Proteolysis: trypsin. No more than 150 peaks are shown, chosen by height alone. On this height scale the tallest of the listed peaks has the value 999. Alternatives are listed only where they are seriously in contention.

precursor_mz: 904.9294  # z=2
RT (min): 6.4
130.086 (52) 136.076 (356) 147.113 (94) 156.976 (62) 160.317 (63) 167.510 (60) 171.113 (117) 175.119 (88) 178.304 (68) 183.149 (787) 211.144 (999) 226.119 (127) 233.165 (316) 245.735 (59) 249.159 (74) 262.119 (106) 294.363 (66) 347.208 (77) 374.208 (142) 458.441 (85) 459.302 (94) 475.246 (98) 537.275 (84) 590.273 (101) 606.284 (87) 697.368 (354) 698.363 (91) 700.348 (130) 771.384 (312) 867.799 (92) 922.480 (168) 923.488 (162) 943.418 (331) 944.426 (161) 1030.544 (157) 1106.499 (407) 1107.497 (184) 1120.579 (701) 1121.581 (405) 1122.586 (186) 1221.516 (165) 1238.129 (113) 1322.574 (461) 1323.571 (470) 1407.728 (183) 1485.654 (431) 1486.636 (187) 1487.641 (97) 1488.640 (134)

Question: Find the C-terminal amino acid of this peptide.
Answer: Arginine, i.e. R.

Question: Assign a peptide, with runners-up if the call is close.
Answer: IPLYTDYGDFYTNAR [99%]

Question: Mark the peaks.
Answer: 175.12 -> y1+, 771.38 -> y6+, 943.42 -> y8+, 1106.50 -> y9+, 1221.52 -> y10+, 1322.57 -> y11+, 1485.65 -> y12+, 211.14 -> b2+, 606.28 -> y5-H2O+, 183.15 -> a2+, 374.21 -> internal PLY, 136.08 -> imm Y, 944.43 -> y8+ isotope, 1107.50 -> y9+ isotope, 1323.57 -> y11+ isotope, 1486.64 -> y12+ isotope, 1487.64 -> y12+ 2nd isotope, 1488.64 -> y12+ 3rd isotope

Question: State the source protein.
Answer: Lipoprotein (BB468_04885, A0AB36S410, Helicobacter pylori), residues 218 to 232 (not unique: other genes encoding it, 18).

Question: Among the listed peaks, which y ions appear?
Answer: y1, y6, y8, y9, y10, y11 and y12.

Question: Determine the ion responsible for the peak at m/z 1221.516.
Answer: For m/z 1221.516, the assignment is y10+: the last 10 residues (DYGDFYTNAR), charge 1+.

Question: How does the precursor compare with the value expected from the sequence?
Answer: We calculate m/z 904.9281, so the error is +1.4 ppm.